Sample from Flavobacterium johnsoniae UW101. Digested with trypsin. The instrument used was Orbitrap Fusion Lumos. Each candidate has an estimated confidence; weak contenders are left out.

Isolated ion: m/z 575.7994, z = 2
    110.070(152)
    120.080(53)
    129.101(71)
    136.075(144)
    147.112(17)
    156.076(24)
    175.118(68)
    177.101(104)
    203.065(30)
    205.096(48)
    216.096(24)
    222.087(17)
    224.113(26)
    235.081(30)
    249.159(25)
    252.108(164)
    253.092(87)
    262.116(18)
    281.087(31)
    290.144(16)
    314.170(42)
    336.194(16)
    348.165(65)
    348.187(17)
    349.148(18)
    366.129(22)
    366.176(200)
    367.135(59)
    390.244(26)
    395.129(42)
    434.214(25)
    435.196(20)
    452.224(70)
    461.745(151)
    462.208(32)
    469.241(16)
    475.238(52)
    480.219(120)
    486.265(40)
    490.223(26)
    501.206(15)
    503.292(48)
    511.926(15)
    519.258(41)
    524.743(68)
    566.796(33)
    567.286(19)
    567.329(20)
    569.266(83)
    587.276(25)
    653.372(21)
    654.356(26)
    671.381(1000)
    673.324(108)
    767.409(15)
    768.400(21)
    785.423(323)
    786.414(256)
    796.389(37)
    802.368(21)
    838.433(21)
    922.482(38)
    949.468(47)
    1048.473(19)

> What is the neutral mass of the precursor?
1149.584 Da, from (m/z − 1.00728) × 2.

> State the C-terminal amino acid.
Arginine, symbol R.

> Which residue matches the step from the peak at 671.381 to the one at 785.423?
Spacing 114.042 -> asparagine (N), residue mass 114.043.

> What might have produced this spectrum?
IDHNPASGIAR
Estimated probability: 99%

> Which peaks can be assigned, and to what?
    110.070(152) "immonium H"
    120.080(53) "?"
    129.101(71) "?"
    136.075(144) "?"
    147.112(17) "?"
    156.076(24) "?"
    175.118(68) "y1"
    177.101(104) "?"
    203.065(30) "?"
    205.096(48) "?"
    216.096(24) "int(ASG)"
    222.087(17) "?"
    224.113(26) "int(HN-28)"
    235.081(30) "?"
    249.159(25) "?"
    252.108(164) "int(HN)"
    253.092(87) "int(DH)"
    262.116(18) "?"
    281.087(31) "?"
    290.144(16) "?"
    314.170(42) "?"
    336.194(16) "y7^2"
    348.165(65) "b3-18"
    348.187(17) "?"
    349.148(18) "?"
    366.129(22) "?"
    366.176(200) "b3"
    367.135(59) "int(DHN)"
    390.244(26) "?"
    395.129(42) "?"
    434.214(25) "?"
    435.196(20) "?"
    452.224(70) "a4"
    461.745(151) "y9^2"
    462.208(32) "b4-18"
    469.241(16) "?"
    475.238(52) "?"
    480.219(120) "b4"
    486.265(40) "y5-17"
    490.223(26) "?"
    501.206(15) "?"
    503.292(48) "y5"
    511.926(15) "?"
    519.258(41) "y10^2"
    524.743(68) "?"
    566.796(33) "precursor-18^2"
    567.286(19) "precursor-17^2"
    567.329(20) "?"
    569.266(83) "?"
    587.276(25) "?"
    653.372(21) "y7-18"
    654.356(26) "y7-17"
    671.381(1000) "y7"
    673.324(108) "?"
    767.409(15) "y8-18"
    768.400(21) "y8-17"
    785.423(323) "y8"
    786.414(256) "?"
    796.389(37) "?"
    802.368(21) "?"
    838.433(21) "?"
    922.482(38) "y9"
    949.468(47) "?"
    1048.473(19) "?"

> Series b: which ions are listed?
b3 and b4.

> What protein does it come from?
Sodium/hydrogen exchanger (Fjoh_4708, A5FAS1), residues 491 to 501.

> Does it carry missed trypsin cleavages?
No, none.

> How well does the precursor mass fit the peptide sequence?
The theoretical value, m/z 575.8018, yields a relative error of -4.2 ppm.